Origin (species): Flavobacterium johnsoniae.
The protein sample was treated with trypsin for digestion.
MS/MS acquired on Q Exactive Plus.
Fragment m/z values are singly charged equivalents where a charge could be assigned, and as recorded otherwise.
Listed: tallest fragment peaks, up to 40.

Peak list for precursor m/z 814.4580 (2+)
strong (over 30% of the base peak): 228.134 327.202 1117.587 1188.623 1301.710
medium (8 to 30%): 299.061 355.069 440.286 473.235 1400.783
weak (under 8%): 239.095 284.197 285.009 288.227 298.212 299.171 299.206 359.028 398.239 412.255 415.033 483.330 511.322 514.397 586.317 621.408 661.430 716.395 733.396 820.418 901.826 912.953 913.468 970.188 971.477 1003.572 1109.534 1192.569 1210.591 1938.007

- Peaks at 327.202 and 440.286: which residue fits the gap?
  The residue mass of leucine or isoleucine (L/I) is 113.084, which matches the gap of 113.084.

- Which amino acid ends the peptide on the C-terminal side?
  Lysine (K)

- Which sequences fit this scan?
  NIVIAPSLSFLPNDK
Confidence: almost certain

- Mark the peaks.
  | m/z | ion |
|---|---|
| 473.24 | y4 |
| 586.32 | y5 +L |
| 820.42 | y7 +SF |
| 1117.59 | y10 +PSL |
| 1188.62 | y11 +A |
| 1301.71 | y12 +I |
| 1400.78 | y13 +V |
| 228.13 | b2 +NI |
| 327.20 | b3 +V |
| 440.29 | b4 +I |
| 511.32 | b5 +A |
| 299.21 | a3 |
| 483.33 | a5 |
| 284.20 | VIA internal |

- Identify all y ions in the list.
  y4, y5, y7, y10, y11, y12 and y13.